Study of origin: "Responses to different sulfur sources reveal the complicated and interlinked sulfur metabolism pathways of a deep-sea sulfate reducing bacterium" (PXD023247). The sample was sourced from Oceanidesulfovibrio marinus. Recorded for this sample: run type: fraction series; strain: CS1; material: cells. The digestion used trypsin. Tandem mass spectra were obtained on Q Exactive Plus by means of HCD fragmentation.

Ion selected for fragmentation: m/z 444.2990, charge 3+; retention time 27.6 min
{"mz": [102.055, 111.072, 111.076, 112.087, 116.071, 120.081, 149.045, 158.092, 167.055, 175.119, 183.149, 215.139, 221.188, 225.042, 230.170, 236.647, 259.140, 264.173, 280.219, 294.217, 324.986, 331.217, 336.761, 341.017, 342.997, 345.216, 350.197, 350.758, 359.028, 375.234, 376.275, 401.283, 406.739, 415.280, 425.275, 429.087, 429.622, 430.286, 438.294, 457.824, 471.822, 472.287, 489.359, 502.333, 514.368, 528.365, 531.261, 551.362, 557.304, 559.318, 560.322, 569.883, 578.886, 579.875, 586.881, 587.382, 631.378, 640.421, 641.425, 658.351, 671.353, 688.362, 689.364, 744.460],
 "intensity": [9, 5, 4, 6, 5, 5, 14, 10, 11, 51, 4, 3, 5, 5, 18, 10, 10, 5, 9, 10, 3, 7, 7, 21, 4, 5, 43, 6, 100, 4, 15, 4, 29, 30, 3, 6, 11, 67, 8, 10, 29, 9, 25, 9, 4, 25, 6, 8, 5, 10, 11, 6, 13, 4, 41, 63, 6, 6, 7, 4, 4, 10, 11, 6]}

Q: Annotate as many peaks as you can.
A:
175.119: y(1)
415.280: b(3)++
471.822: b(4)++
528.365: b(5)++
230.170: cleaved tag
578.886: b(6)++
294.217: b(1)++
259.140: y(2)-NH3
158.092: y(1)-NH3
502.333: y(4)
102.055: imm. E
438.294: precursor-H2O+++
631.378: y(5)
744.460: y(6)
112.087: imm. R-NH3
569.883: b(6)-H2O++
350.758: b(2)++

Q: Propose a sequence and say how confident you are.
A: [TMT6plex]-K[TMT6plex]IEIITR, 99%

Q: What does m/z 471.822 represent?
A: At m/z 471.822: b(4)++, corresponding to the first 4 residues (KIEI), charge 2+.

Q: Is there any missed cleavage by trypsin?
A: Missed cleavage count: 1; located after K1.

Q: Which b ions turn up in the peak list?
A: b1, b2, b3, b4, b5 and b6.